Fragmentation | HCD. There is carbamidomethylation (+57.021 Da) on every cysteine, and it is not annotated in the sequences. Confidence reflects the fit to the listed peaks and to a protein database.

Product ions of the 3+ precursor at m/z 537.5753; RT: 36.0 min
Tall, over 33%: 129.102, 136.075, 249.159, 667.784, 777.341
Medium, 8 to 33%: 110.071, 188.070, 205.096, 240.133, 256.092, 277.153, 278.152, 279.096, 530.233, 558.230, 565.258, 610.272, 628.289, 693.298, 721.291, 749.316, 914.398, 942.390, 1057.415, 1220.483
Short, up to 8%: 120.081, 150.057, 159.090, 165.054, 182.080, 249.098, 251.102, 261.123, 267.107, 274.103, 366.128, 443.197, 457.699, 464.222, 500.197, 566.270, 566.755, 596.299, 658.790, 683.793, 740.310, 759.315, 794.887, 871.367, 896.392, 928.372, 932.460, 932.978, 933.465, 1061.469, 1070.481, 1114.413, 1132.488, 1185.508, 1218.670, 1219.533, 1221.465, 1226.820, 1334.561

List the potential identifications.
1) IYDSAFHPDTGEKM: 0.95

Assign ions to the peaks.
y1: 150.057
y2: 278.152
y5: 565.258
y7: 777.341
y8: 914.398
y8 2+: 457.699
y9: 1061.469
y10 2+: 566.755
y11: 1219.533
y11 2+: 610.272
y12: 1334.561
y12 2+: 667.784
y13 2+: 749.316
b2: 277.153
y2-NH3: 261.123
y8-H2O: 896.392
y13-H2O 2+: 740.310
a2: 249.159
YD-CO internal: 251.102
DSA-H2O internal: 256.092
DSA internal: 274.103
YD internal: 279.096
YDS internal: 366.128
PDTGE internal: 500.197
PDTGEK internal: 628.289
Imm-H: 110.071
Imm-F: 120.081
Imm-Y: 136.075